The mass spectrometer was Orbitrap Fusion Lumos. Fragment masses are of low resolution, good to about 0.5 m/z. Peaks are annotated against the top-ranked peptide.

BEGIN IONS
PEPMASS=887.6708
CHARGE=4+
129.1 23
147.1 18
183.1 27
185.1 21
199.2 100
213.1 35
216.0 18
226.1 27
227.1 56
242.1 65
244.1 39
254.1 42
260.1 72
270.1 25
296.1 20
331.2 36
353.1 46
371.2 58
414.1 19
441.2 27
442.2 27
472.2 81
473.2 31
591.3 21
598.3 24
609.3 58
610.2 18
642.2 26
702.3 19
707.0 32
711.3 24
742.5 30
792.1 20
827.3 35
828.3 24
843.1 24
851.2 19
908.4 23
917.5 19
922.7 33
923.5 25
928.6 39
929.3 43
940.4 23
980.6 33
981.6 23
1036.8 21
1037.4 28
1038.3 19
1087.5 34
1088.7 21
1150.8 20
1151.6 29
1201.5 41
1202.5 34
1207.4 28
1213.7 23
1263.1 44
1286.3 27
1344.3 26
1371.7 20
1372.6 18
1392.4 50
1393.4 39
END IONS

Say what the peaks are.
129.1 = y1-H2O; 147.1 = y1; 199.2 = a2; 227.1 = b2; 242.1 = y2-H2O; 260.1 = y2; 414.1 = y7^2; 442.2 = a4; 472.2 = y4; 473.2 = y4+i; 591.3 = y5-H2O; 609.3 = y5; 610.2 = y5+i; 827.3 = y7; 828.3 = y7+i; 843.1 = b17-H3PO4^2; 928.6 = y25^3; 940.4 = y8; 980.6 = y17^2; 1036.8 = y18^2; 1087.5 = y9; 1150.8 = y20^2; 1201.5 = y10; 1202.5 = y10+i; 1207.4 = y21^2; 1286.3 = y23^2; 1371.7 = y12; 1372.6 = y12+i; 1392.4 = y25^2

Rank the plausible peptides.
1) LLQDS(+79.97)GAPDGTLNIIHGQHEAVNFICDHPDIK	90%
2) LLQDSGAPDGT(+79.97)LNIIHGQHEAVNFICDHPDIK	5%

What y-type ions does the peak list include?
y1, y2, y4, y5, y7, y8, y9, y10, y12, y17, y18, y20, y21, y23 and y25.

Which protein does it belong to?
Methylmalonate-semialdehyde/malonate-semialdehyde dehydrogenase [acylating], mitochondrial (Aldh6a1, Q02253), residues 224 to 255.

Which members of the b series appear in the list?
b2.

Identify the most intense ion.
The ion at m/z 199.2 is a2, corresponding to the first 2 residues (LL), charge 1+, minus CO.